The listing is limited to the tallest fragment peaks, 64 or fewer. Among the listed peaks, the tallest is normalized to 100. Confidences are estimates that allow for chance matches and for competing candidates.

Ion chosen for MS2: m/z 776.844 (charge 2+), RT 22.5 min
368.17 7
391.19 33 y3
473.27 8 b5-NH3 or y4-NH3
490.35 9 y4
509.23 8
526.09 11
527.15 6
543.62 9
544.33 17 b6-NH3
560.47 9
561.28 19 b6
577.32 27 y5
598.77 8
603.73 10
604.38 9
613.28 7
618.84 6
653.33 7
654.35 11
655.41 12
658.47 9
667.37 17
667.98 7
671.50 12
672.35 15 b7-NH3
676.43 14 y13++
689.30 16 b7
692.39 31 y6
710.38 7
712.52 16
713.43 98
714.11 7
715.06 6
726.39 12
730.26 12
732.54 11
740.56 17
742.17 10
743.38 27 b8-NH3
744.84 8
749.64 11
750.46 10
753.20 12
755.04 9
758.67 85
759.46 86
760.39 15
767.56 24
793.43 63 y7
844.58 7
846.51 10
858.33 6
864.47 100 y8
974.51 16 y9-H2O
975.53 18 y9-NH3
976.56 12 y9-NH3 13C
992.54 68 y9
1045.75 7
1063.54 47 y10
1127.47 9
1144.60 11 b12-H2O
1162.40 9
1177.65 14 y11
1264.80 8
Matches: {"SNSSNAQATDSVSER": "high, 99%"}
PTMs: none
Monoisotopic mass: 1551.6761 Da
Explained intensity: 46%
Precursor neutral mass: 1551.673 Da
Termini: one end was not made by the enzyme
Order not fixed by the main ion series: S1-N2, S13-R15

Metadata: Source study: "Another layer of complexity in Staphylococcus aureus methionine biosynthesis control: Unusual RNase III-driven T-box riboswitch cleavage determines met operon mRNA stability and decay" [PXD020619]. Organism(s): Staphylococcus aureus subsp. aureus str. Newman. Protease for the digest: trypsin. Fragmentation was done with CID. The fragment scans are low resolution (about ±0.5 m/z).